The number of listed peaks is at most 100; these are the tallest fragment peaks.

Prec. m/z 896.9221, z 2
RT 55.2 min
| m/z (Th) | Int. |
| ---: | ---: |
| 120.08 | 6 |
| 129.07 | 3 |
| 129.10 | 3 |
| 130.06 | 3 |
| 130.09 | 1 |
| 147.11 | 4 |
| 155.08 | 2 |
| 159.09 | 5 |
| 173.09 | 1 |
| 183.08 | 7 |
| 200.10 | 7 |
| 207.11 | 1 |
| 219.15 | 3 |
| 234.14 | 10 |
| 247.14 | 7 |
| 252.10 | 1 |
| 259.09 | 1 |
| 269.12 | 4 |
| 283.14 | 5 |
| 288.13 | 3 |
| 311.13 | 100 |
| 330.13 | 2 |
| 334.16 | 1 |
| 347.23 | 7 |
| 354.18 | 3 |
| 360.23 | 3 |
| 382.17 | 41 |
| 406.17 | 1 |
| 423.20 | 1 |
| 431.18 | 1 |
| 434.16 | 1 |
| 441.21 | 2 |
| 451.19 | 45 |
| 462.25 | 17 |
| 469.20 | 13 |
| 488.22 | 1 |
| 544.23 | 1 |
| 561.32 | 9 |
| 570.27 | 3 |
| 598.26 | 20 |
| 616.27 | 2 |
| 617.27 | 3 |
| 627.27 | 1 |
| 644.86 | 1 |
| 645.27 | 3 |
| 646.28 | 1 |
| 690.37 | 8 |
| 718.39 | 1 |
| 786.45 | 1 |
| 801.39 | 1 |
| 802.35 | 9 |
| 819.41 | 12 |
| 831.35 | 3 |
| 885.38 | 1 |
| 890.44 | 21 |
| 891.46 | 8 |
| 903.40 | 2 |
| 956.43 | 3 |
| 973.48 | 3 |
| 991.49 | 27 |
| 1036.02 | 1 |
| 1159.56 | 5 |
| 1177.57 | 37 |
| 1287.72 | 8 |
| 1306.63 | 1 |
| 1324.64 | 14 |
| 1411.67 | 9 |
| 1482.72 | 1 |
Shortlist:
1) (-17.03)-QAQASFWTAEEVDLSK 0.99
Modified residues: cyclisation to pyroglutamate on the N-terminus
Elemental formula: C80H117N19O28
Mass error: -1.1 ppm
Explained intensity: 88%
From protein: Ribonucleoside-diphosphate reductase subunit M2 B (RRM2B, Q7LG56)
Species: Homo sapiens
Measured neutral mass: 1791.830 Da
Order not fixed by the main ion series: Q1-A2
What each peak is:
ion	m/z
immonium F	120.08
y1-H2O	129.10
y1-NH3	130.09
y1	147.11
a2	155.08
immonium W	159.09
int. TA	173.09
b2	183.08
int. AQ	200.10
y2	234.14
int. EE	259.09
a3	283.14
int. WT	288.13
b3	311.13
int. AEE	330.13
int. FW	334.16
y3	347.23
a4	354.18
b4	382.17
int. TAEE	431.18
a5	441.21
b5-H2O	451.19
y4	462.25
b5	469.20
int. WTAE	488.22
y5	561.32
b6-H2O	598.26
b6	616.27
y6	690.37
y7-H2O	801.39
b7	802.35
y7	819.41
b8-H2O	885.38
y8	890.44
b8	903.40
b9-H2O	956.43
y9-H2O	973.48
y9	991.49
y10-H2O	1159.56
y10	1177.57
y11-H2O	1306.63
y11	1324.64
y12	1411.67
y13	1482.72

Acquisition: organism=Homo sapiens. Enzyme: trypsin. MS/MS fragmentation: HCD.